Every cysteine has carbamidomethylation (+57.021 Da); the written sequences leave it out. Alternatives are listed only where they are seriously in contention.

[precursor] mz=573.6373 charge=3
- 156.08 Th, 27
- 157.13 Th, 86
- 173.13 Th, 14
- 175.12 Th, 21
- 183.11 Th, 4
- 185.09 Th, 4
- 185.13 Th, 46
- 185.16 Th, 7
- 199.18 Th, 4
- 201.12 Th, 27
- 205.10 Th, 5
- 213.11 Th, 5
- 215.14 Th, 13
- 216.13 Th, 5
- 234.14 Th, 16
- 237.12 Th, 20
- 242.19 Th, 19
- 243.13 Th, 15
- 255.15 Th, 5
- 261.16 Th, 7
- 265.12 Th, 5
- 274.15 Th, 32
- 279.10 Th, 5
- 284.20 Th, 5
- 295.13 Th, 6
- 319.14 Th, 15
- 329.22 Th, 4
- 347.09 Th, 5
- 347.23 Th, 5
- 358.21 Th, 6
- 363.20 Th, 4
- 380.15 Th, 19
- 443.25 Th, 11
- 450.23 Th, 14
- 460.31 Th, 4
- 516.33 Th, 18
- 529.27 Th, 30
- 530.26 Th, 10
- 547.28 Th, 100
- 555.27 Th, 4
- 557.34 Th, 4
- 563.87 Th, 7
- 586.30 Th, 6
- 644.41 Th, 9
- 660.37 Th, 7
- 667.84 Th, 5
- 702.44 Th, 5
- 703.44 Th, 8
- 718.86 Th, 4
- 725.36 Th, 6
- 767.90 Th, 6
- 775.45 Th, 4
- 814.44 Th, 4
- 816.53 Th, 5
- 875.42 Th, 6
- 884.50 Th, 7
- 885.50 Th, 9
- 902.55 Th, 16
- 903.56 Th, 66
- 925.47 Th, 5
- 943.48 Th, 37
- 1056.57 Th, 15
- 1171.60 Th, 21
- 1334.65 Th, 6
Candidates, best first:
#1 ALVTYDLET(-h2o)AIPSSTR | 70%
#2 ALVTYDLE(-h2o)TAIPSSTR | 15%
The peaks do not settle the modification site.
Protein: Serine-protein kinase ATM (ATM, Q13315)
Position in protein: 2045-2060
Protein's organism: Homo sapiens
Measured neutral mass: 1717.890 Da
Peak labels (top candidate): 547.28: y5 | 157.13: a2 | 185.13: b2 | 943.48: y9 | 274.15: y5^2+ | 529.27: y5-H2O | 201.12: internal VT | 175.12: y1 | 1171.60: y11 | 237.12: internal TY-CO | 380.15: internal TYD | 243.13: internal LE | 1056.57: y10 | 450.23: y4 | 173.13: internal VT-CO | 215.14: internal LE-CO | 530.26: y5-NH3 | 660.37: y6 | 586.30: y11^2+ | 1334.65: y12 | 925.47: y9-H2O | 279.10: internal YD | 284.20: b3 | 667.84: y12^2+ | 265.12: internal TY | 363.20: y3 | 814.44: y8 | 185.09: internal PS | 183.11: internal VT-H2O

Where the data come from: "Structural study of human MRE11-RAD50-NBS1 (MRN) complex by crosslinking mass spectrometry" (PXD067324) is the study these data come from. Sample source (organism): Homo sapiens. The protease here was trypsin. The instrument used was Orbitrap Exploris 480. Peaks come from MaxQuant's processed lists, in which most multiply charged fragments are given as 1+.